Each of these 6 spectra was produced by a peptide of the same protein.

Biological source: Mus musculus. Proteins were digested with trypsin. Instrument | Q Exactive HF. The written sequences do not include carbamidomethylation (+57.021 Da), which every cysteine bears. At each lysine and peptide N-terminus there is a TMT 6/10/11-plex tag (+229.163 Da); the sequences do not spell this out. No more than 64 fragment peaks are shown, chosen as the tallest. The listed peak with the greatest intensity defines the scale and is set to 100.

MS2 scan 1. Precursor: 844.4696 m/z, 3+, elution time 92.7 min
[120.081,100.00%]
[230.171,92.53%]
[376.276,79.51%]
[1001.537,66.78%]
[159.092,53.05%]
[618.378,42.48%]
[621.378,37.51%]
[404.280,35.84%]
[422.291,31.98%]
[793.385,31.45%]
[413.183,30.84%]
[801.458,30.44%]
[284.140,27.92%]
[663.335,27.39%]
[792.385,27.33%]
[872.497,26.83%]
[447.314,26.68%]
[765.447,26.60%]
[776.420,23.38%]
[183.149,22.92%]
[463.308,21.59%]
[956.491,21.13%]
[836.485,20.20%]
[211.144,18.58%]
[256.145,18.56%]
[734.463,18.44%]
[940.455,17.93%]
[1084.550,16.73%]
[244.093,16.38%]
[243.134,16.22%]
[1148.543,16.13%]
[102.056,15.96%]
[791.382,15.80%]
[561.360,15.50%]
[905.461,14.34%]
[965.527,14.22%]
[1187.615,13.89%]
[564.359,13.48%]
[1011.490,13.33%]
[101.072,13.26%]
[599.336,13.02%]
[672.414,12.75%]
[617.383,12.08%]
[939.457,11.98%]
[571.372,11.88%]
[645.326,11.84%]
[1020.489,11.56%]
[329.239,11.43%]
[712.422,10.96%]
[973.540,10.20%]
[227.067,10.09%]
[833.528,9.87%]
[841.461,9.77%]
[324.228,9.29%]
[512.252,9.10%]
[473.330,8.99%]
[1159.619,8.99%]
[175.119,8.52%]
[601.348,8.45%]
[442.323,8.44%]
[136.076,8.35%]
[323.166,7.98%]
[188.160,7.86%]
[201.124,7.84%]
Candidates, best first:
  VLETEAEWVPWEVIGTSK (very high, 99%)
Explained peaks:
[120.081,100.00%] "unassigned"
[230.171,92.53%] "whole tag"
[376.276,79.51%] "y1"
[1001.537,66.78%] "b7"
[159.092,53.05%] "immonium W"
[618.378,42.48%] "unassigned"
[621.378,37.51%] "y4"
[404.280,35.84%] "unassigned"
[422.291,31.98%] "unassigned"
[793.385,31.45%] "unassigned"
[413.183,30.84%] "PWE internal"
[801.458,30.44%] "b5"
[284.140,27.92%] "unassigned"
[663.335,27.39%] "unassigned"
[792.385,27.33%] "unassigned"
[872.497,26.83%] "b6"
[447.314,26.68%] "unassigned"
[765.447,26.60%] "unassigned"
[776.420,23.38%] "unassigned"
[183.149,22.92%] "unassigned"
[463.308,21.59%] "y2"
[956.491,21.13%] "unassigned"
[836.485,20.20%] "unassigned"
[211.144,18.58%] "unassigned"
[256.145,18.56%] "unassigned"
[734.463,18.44%] "y5"
[940.455,17.93%] "unassigned"
[1084.550,16.73%] "unassigned"
[244.093,16.38%] "unassigned"
[243.134,16.22%] "unassigned"
[1148.543,16.13%] "unassigned"
[102.056,15.96%] "immonium E"
[791.382,15.80%] "unassigned"
[561.360,15.50%] "unassigned"
[905.461,14.34%] "unassigned"
[965.527,14.22%] "unassigned"
[1187.615,13.89%] "b8"
[564.359,13.48%] "y3"
[1011.490,13.33%] "unassigned"
[101.072,13.26%] "unassigned"
[599.336,13.02%] "unassigned"
[672.414,12.75%] "b4"
[617.383,12.08%] "unassigned"
[939.457,11.98%] "unassigned"
[571.372,11.88%] "b3"
[645.326,11.84%] "unassigned"
[1020.489,11.56%] "unassigned"
[329.239,11.43%] "b1"
[712.422,10.96%] "unassigned"
[973.540,10.20%] "a7"
[227.067,10.09%] "unassigned"
[833.528,9.87%] "y6"
[841.461,9.77%] "unassigned"
[324.228,9.29%] "unassigned"
[512.252,9.10%] "EWVP internal"
[473.330,8.99%] "unassigned"
[1159.619,8.99%] "a8"
[175.119,8.52%] "unassigned"
[601.348,8.45%] "unassigned"
[442.323,8.44%] "b2"
[136.076,8.35%] "unassigned"
[323.166,7.98%] "unassigned"
[188.160,7.86%] "unassigned"
[201.124,7.84%] "unassigned"

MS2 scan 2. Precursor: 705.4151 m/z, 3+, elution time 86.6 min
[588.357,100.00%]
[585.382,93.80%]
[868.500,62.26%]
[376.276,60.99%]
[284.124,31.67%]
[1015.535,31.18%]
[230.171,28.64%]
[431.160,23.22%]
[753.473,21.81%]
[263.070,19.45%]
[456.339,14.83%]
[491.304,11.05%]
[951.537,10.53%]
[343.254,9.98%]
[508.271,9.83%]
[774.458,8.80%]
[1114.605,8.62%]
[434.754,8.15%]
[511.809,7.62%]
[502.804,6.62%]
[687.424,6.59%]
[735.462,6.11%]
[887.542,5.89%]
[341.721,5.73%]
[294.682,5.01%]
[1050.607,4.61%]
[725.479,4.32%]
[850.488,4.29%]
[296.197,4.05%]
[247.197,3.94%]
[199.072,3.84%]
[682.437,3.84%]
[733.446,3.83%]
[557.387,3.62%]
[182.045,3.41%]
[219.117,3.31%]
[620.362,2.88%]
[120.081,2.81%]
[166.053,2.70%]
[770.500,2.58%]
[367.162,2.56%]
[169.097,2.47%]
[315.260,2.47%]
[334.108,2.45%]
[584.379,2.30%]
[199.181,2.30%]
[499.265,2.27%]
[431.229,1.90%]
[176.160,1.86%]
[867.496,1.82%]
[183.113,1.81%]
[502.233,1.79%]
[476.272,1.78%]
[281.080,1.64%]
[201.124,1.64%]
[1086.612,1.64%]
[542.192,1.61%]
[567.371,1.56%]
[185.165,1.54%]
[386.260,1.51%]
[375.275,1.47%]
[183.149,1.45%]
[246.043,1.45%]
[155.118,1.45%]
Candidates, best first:
  LLEPADM[Oxidation]VLLSVPDK (very high, 99%)
Explained peaks:
[588.357,100.00%] "y3"
[585.382,93.80%] "b3"
[868.500,62.26%] "b6"
[376.276,60.99%] "y1"
[284.124,31.67%] "PAD internal"
[1015.535,31.18%] "b7"
[230.171,28.64%] "whole tag"
[431.160,23.22%] "PADM[Oxidation] internal"
[753.473,21.81%] "b5"
[263.070,19.45%] "DM[Oxidation] internal"
[456.339,14.83%] "b2"
[491.304,11.05%] "y2"
[951.537,10.53%] "b7-64"
[343.254,9.98%] "b1"
[508.271,9.83%] "unassigned"
[774.458,8.80%] "y5"
[1114.605,8.62%] "b8"
[434.754,8.15%] "unassigned"
[511.809,7.62%] "unassigned"
[502.804,6.62%] "unassigned"
[687.424,6.59%] "y4"
[735.462,6.11%] "b5-18"
[887.542,5.89%] "y6"
[341.721,5.73%] "unassigned"
[294.682,5.01%] "y3^2"
[1050.607,4.61%] "b8-64"
[725.479,4.32%] "a5"
[850.488,4.29%] "b6-18"
[296.197,4.05%] "unassigned"
[247.197,3.94%] "unassigned"
[199.072,3.84%] "unassigned"
[682.437,3.84%] "b4"
[733.446,3.83%] "unassigned"
[557.387,3.62%] "a3"
[182.045,3.41%] "unassigned"
[219.117,3.31%] "unassigned"
[620.362,2.88%] "unassigned"
[120.081,2.81%] "unassigned"
[166.053,2.70%] "unassigned"
[770.500,2.58%] "unassigned"
[367.162,2.56%] "unassigned"
[169.097,2.47%] "PA internal"
[315.260,2.47%] "a1"
[334.108,2.45%] "ADM[Oxidation] internal"
[584.379,2.30%] "unassigned"
[199.181,2.30%] "unassigned"
[499.265,2.27%] "unassigned"
[431.229,1.90%] "unassigned"
[176.160,1.86%] "unassigned"
[867.496,1.82%] "unassigned"
[183.113,1.81%] "LS-18 internal"
[502.233,1.79%] "unassigned"
[476.272,1.78%] "unassigned"
[281.080,1.64%] "unassigned"
[201.124,1.64%] "LS internal"
[1086.612,1.64%] "a8"
[542.192,1.61%] "unassigned"
[567.371,1.56%] "b3-18"
[185.165,1.54%] "unassigned"
[386.260,1.51%] "unassigned"
[375.275,1.47%] "unassigned"
[183.149,1.45%] "unassigned"
[246.043,1.45%] "unassigned"
[155.118,1.45%] "unassigned"

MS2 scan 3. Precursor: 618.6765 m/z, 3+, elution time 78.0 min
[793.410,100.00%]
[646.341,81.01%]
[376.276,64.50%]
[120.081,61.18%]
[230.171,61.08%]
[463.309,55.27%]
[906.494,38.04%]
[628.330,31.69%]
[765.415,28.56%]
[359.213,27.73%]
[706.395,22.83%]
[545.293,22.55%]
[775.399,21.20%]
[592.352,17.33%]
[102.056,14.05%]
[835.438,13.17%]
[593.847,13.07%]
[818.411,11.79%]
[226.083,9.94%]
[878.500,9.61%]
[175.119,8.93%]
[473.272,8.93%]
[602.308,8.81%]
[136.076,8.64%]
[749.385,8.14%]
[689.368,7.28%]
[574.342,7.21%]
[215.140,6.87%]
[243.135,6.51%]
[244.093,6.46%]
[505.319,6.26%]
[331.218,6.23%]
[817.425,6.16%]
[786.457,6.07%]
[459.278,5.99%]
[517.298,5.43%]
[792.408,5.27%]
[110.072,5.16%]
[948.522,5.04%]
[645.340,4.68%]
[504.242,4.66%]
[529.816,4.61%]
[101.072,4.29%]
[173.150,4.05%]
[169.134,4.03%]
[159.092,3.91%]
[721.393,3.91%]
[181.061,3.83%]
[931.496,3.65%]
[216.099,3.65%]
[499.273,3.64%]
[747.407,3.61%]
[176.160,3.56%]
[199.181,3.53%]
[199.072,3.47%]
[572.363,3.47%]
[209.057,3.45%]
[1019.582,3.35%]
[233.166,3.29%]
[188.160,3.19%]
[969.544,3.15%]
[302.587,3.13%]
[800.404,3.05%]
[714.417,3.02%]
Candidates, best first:
  EWTFIIENESK (very high, 99%)
Explained peaks:
[793.410,100.00%] "b4"
[646.341,81.01%] "b3"
[376.276,64.50%] "y1"
[120.081,61.18%] "immonium F"
[230.171,61.08%] "whole tag"
[463.309,55.27%] "y2"
[906.494,38.04%] "b5"
[628.330,31.69%] "b3-18"
[765.415,28.56%] "a4"
[359.213,27.73%] "b1"
[706.395,22.83%] "y4"
[545.293,22.55%] "b2"
[775.399,21.20%] "b4-18"
[592.352,17.33%] "y3"
[102.056,14.05%] "immonium E"
[835.438,13.17%] "y5"
[593.847,13.07%] "unassigned"
[818.411,11.79%] "y5-17"
[226.083,9.94%] "EN-18 internal"
[878.500,9.61%] "a5"
[175.119,8.93%] "unassigned"
[473.272,8.93%] "unassigned"
[602.308,8.81%] "unassigned"
[136.076,8.64%] "unassigned"
[749.385,8.14%] "unassigned"
[689.368,7.28%] "y4-17"
[574.342,7.21%] "y3-18"
[215.140,6.87%] "IE-28 internal"
[243.135,6.51%] "IE internal"
[244.093,6.46%] "EN internal"
[505.319,6.26%] "unassigned"
[331.218,6.23%] "a1"
[817.425,6.16%] "y5-18"
[786.457,6.07%] "unassigned"
[459.278,5.99%] "unassigned"
[517.298,5.43%] "a2"
[792.408,5.27%] "unassigned"
[110.072,5.16%] "unassigned"
[948.522,5.04%] "y6"
[645.340,4.68%] "unassigned"
[504.242,4.66%] "unassigned"
[529.816,4.61%] "unassigned"
[101.072,4.29%] "unassigned"
[173.150,4.05%] "unassigned"
[169.134,4.03%] "unassigned"
[159.092,3.91%] "immonium W"
[721.393,3.91%] "unassigned"
[181.061,3.83%] "unassigned"
[931.496,3.65%] "y6-17"
[216.099,3.65%] "EN-28 internal"
[499.273,3.64%] "y10^3"
[747.407,3.61%] "unassigned"
[176.160,3.56%] "unassigned"
[199.181,3.53%] "unassigned"
[199.072,3.47%] "unassigned"
[572.363,3.47%] "unassigned"
[209.057,3.45%] "unassigned"
[1019.582,3.35%] "b6"
[233.166,3.29%] "unassigned"
[188.160,3.19%] "unassigned"
[969.544,3.15%] "unassigned"
[302.587,3.13%] "unassigned"
[800.404,3.05%] "unassigned"
[714.417,3.02%] "unassigned"
Another precursor seems to contribute: TGAIVDVPVGEELLGR (3+, m/z 618.69): y1 175.119, b3 459.278, b4 572.363, b6 786.457, y9 969.544

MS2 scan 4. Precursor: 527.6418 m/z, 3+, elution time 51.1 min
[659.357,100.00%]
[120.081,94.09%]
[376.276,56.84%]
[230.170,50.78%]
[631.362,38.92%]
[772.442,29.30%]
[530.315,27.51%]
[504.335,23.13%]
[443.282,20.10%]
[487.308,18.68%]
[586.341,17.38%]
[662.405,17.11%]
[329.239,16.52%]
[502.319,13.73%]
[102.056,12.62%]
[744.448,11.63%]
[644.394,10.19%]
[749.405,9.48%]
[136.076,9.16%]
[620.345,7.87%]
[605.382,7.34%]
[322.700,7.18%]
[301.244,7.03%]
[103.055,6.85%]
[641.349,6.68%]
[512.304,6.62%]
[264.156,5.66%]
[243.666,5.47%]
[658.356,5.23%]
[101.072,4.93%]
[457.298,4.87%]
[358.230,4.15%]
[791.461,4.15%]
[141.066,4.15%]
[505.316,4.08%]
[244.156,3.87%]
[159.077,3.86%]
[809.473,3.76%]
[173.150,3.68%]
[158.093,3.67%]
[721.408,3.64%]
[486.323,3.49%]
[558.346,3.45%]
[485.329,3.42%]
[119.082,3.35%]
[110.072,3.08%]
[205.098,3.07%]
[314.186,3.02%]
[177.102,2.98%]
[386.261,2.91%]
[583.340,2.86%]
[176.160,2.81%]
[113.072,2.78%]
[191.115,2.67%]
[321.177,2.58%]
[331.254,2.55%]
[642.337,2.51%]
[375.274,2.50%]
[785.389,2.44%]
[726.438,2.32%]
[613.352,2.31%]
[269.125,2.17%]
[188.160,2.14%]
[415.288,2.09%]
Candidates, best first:
  VNSELFGTQK (very high, 99%)
Explained peaks:
[659.357,100.00%] "b4"
[120.081,94.09%] "immonium F"
[376.276,56.84%] "y1"
[230.170,50.78%] "whole tag"
[631.362,38.92%] "a4"
[772.442,29.30%] "b5"
[530.315,27.51%] "b3"
[504.335,23.13%] "y2"
[443.282,20.10%] "b2"
[487.308,18.68%] "y2-17"
[586.341,17.38%] "unassigned"
[662.405,17.11%] "y4"
[329.239,16.52%] "b1"
[502.319,13.73%] "a3"
[102.056,12.62%] "immonium E"
[744.448,11.63%] "a5"
[644.394,10.19%] "y4-18"
[749.405,9.48%] "unassigned"
[136.076,9.16%] "unassigned"
[620.345,7.87%] "unassigned"
[605.382,7.34%] "y3"
[322.700,7.18%] "y4-18^2"
[301.244,7.03%] "a1"
[103.055,6.85%] "unassigned"
[641.349,6.68%] "b4-18"
[512.304,6.62%] "b3-18"
[264.156,5.66%] "unassigned"
[243.666,5.47%] "unassigned"
[658.356,5.23%] "unassigned"
[101.072,4.93%] "immonium Q"
[457.298,4.87%] "unassigned"
[358.230,4.15%] "unassigned"
[791.461,4.15%] "y5-18"
[141.066,4.15%] "GT-18 internal"
[505.316,4.08%] "unassigned"
[244.156,3.87%] "y2-17^2"
[159.077,3.86%] "GT internal"
[809.473,3.76%] "y5"
[173.150,3.68%] "unassigned"
[158.093,3.67%] "unassigned"
[721.408,3.64%] "unassigned"
[486.323,3.49%] "y2-18"
[558.346,3.45%] "unassigned"
[485.329,3.42%] "unassigned"
[119.082,3.35%] "unassigned"
[110.072,3.08%] "unassigned"
[205.098,3.07%] "FG internal"
[314.186,3.02%] "unassigned"
[177.102,2.98%] "FG-28 internal"
[386.261,2.91%] "unassigned"
[583.340,2.86%] "unassigned"
[176.160,2.81%] "unassigned"
[113.072,2.78%] "unassigned"
[191.115,2.67%] "unassigned"
[321.177,2.58%] "unassigned"
[331.254,2.55%] "unassigned"
[642.337,2.51%] "b4-17"
[375.274,2.50%] "unassigned"
[785.389,2.44%] "unassigned"
[726.438,2.32%] "unassigned"
[613.352,2.31%] "unassigned"
[269.125,2.17%] "unassigned"
[188.160,2.14%] "unassigned"
[415.288,2.09%] "a2"

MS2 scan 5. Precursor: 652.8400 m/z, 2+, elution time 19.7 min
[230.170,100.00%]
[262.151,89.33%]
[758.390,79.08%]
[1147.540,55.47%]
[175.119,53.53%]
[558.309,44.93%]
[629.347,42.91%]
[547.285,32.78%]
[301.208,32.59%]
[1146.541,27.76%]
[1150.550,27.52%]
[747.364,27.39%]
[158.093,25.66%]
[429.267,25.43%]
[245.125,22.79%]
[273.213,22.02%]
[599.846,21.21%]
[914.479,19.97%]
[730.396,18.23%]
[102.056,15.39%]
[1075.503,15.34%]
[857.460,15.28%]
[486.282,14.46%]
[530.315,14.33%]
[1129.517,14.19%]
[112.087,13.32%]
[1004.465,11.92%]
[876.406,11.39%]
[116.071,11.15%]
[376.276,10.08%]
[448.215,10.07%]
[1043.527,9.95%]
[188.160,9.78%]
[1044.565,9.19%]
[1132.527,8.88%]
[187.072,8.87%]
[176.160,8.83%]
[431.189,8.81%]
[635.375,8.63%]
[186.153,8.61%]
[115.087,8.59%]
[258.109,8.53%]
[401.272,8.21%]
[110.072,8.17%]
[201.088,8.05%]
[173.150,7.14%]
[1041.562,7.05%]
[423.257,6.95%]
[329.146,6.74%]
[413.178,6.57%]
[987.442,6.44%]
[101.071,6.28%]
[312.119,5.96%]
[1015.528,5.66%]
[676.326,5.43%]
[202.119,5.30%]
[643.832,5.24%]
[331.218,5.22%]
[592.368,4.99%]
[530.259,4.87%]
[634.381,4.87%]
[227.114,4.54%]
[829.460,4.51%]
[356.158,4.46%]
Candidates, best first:
  AQEAEVGESR (very high, 99%)
Explained peaks:
[230.170,100.00%] "whole tag"
[262.151,89.33%] "y2"
[758.390,79.08%] "b5"
[1147.540,55.47%] "unassigned"
[175.119,53.53%] "y1"
[558.309,44.93%] "b3"
[629.347,42.91%] "b4"
[547.285,32.78%] "y5"
[301.208,32.59%] "b1"
[1146.541,27.76%] "unassigned"
[1150.550,27.52%] "unassigned"
[747.364,27.39%] "y7"
[158.093,25.66%] "y1-17"
[429.267,25.43%] "b2"
[245.125,22.79%] "y2-17"
[273.213,22.02%] "a1"
[599.846,21.21%] "unassigned"
[914.479,19.97%] "b7"
[730.396,18.23%] "a5"
[102.056,15.39%] "immonium E"
[1075.503,15.34%] "unassigned"
[857.460,15.28%] "b6"
[486.282,14.46%] "unassigned"
[530.315,14.33%] "a3"
[1129.517,14.19%] "unassigned"
[112.087,13.32%] "immonium R-17"
[1004.465,11.92%] "y9"
[876.406,11.39%] "y8"
[116.071,11.15%] "unassigned"
[376.276,10.08%] "unassigned"
[448.215,10.07%] "y4"
[1043.527,9.95%] "b8"
[188.160,9.78%] "unassigned"
[1044.565,9.19%] "unassigned"
[1132.527,8.88%] "unassigned"
[187.072,8.87%] "GE internal"
[176.160,8.83%] "unassigned"
[431.189,8.81%] "y4-17"
[635.375,8.63%] "unassigned"
[186.153,8.61%] "unassigned"
[115.087,8.59%] "unassigned"
[258.109,8.53%] "QE internal"
[401.272,8.21%] "a2"
[110.072,8.17%] "unassigned"
[201.088,8.05%] "EA internal"
[173.150,7.14%] "unassigned"
[1041.562,7.05%] "unassigned"
[423.257,6.95%] "unassigned"
[329.146,6.74%] "QEA internal"
[413.178,6.57%] "unassigned"
[987.442,6.44%] "y9-17"
[101.071,6.28%] "immonium Q"
[312.119,5.96%] "unassigned"
[1015.528,5.66%] "a8"
[676.326,5.43%] "y6"
[202.119,5.30%] "unassigned"
[643.832,5.24%] "precursor-18^2"
[331.218,5.22%] "unassigned"
[592.368,4.99%] "unassigned"
[530.259,4.87%] "y5-17"
[634.381,4.87%] "unassigned"
[227.114,4.54%] "unassigned"
[829.460,4.51%] "a6"
[356.158,4.46%] "unassigned"

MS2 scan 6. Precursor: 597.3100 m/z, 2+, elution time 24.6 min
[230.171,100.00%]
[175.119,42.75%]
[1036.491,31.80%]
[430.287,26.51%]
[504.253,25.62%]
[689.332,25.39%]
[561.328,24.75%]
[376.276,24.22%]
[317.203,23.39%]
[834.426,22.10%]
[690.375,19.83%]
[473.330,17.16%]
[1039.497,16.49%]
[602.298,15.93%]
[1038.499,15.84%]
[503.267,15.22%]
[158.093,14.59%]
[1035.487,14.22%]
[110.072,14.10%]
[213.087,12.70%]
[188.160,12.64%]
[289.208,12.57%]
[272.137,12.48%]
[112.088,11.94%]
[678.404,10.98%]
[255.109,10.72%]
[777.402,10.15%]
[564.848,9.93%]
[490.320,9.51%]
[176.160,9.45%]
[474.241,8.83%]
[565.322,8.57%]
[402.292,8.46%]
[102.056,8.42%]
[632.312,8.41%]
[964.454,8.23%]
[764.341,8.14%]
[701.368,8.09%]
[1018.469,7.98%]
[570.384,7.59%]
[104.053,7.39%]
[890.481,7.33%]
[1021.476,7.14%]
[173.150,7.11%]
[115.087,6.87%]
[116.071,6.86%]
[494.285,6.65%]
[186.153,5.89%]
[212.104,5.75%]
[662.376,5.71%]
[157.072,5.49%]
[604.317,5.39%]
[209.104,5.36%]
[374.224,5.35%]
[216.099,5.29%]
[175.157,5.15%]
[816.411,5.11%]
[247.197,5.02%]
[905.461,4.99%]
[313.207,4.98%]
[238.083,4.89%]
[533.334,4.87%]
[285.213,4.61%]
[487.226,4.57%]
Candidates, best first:
  SLMESGANR (high, 90%)
Explained peaks:
[230.171,100.00%] "whole tag"
[175.119,42.75%] "y1"
[1036.491,31.80%] "unassigned"
[430.287,26.51%] "b2"
[504.253,25.62%] "y5"
[689.332,25.39%] "unassigned"
[561.328,24.75%] "b3"
[376.276,24.22%] "unassigned"
[317.203,23.39%] "b1"
[834.426,22.10%] "b6"
[690.375,19.83%] "b4"
[473.330,17.16%] "unassigned"
[1039.497,16.49%] "unassigned"
[602.298,15.93%] "unassigned"
[1038.499,15.84%] "unassigned"
[503.267,15.22%] "unassigned"
[158.093,14.59%] "y1-17"
[1035.487,14.22%] "unassigned"
[110.072,14.10%] "unassigned"
[213.087,12.70%] "unassigned"
[188.160,12.64%] "unassigned"
[289.208,12.57%] "a1"
[272.137,12.48%] "y2-17"
[112.088,11.94%] "immonium R-17"
[678.404,10.98%] "unassigned"
[255.109,10.72%] "unassigned"
[777.402,10.15%] "b5"
[564.848,9.93%] "unassigned"
[490.320,9.51%] "unassigned"
[176.160,9.45%] "unassigned"
[474.241,8.83%] "unassigned"
[565.322,8.57%] "unassigned"
[402.292,8.46%] "a2"
[102.056,8.42%] "immonium E"
[632.312,8.41%] "unassigned"
[964.454,8.23%] "unassigned"
[764.341,8.14%] "y7"
[701.368,8.09%] "unassigned"
[1018.469,7.98%] "unassigned"
[570.384,7.59%] "unassigned"
[104.053,7.39%] "immonium M"
[890.481,7.33%] "unassigned"
[1021.476,7.14%] "unassigned"
[173.150,7.11%] "unassigned"
[115.087,6.87%] "unassigned"
[116.071,6.86%] "unassigned"
[494.285,6.65%] "unassigned"
[186.153,5.89%] "unassigned"
[212.104,5.75%] "unassigned"
[662.376,5.71%] "a4"
[157.072,5.49%] "unassigned"
[604.317,5.39%] "unassigned"
[209.104,5.36%] "unassigned"
[374.224,5.35%] "unassigned"
[216.099,5.29%] "SGA internal"
[175.157,5.15%] "unassigned"
[816.411,5.11%] "b6-18"
[247.197,5.02%] "unassigned"
[905.461,4.99%] "b7"
[313.207,4.98%] "unassigned"
[238.083,4.89%] "unassigned"
[533.334,4.87%] "a3"
[285.213,4.61%] "unassigned"
[487.226,4.57%] "y5-17"

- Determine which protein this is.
  EH domain-binding protein 1-like protein 1 (Ehbp1l1, Q99MS7).